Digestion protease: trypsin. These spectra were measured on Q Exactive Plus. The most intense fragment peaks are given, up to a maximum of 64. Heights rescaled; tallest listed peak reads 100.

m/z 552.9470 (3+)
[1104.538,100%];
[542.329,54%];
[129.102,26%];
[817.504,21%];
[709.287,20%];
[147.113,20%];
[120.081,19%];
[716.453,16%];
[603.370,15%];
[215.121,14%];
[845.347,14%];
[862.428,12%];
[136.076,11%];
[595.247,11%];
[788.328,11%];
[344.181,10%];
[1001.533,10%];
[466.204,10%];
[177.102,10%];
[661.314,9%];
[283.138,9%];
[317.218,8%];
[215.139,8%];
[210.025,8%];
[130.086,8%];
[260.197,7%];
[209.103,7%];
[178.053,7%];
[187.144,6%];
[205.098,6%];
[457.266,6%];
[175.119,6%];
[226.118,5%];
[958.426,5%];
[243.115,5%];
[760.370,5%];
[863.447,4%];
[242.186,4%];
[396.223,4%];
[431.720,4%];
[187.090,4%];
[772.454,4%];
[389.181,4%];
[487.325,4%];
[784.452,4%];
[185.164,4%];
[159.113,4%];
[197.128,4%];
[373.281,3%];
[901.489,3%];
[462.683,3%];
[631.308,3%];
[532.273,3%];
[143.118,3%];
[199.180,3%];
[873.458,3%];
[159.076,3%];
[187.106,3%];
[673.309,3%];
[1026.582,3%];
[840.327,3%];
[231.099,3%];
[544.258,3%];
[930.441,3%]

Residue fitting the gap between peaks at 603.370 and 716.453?
The match is leucine or isoleucine (L/I): gap 113.083, residue mass 113.084.

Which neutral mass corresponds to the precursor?
1655.819 Da, from (m/z − 1.00728) × 3.

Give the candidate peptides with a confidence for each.
HAEQENMTLTELIK
Match confidence: very high

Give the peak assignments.
y1-H2O 129.102, y1-NH3 130.086, y1 147.113, y3²⁺ 187.144, b2 209.103, y2-H2O 242.186, y2 260.197, int(LTE) 344.181, y3 373.281, int(LTEL) 457.266, b8-NH3²⁺ 462.683, b4 466.204, b5 595.247, y5 603.370, b6 709.287, y6 716.453, y7 817.504, b7 840.327

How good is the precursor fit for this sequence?
The calculated value is m/z 552.9469, and the resulting error is +0.2 ppm.

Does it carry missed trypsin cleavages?
There are none.

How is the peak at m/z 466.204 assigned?
Identity of m/z 466.204: b4 - the first 4 residues (HAEQ), charge 1+.

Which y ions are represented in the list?
y1, y2, y3, y5, y6 and y7.